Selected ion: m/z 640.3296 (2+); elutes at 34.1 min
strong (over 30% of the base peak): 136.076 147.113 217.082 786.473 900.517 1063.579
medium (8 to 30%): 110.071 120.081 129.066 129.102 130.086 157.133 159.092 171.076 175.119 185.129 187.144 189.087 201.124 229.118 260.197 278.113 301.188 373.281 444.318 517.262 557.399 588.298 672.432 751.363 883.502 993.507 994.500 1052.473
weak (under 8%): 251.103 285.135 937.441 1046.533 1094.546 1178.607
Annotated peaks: y1 +K = 147.113; y2 +I = 260.197; y3 +L = 373.281; y4 +A = 444.318; y5 +I = 557.399; y6 +D = 672.432; y7 +N = 786.473; y8 +N = 900.517; y9 +Y = 1063.579; y10 +D = 1178.607; b2 +TD = 217.082; y1-H2O = 129.102; y1-NH3 = 130.086; a2 = 189.087; internal IA-CO = 157.133; internal IA = 185.129; internal DI-CO = 201.124; internal DI = 229.118; internal YN = 278.113; imm. Y = 136.076
Top candidate: TDYNNDIALIK [99%]
Modified residues: none
Elemental formula: C56H90N14O20
Calculated mass: 1278.6456 Da
Precursor error: -0.7 ppm
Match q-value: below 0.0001
Residues whose order the peaks leave open: none

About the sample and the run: The sample under study is from Scophthalmus maximus. Sample conditions: material: liver lipid droplets; time: 48 hours post-injection; treatment: PBS injection (control). Protein cleavage by trypsin. The measurements used Q Exactive HF as the mass spectrometer and HCD for fragmentation.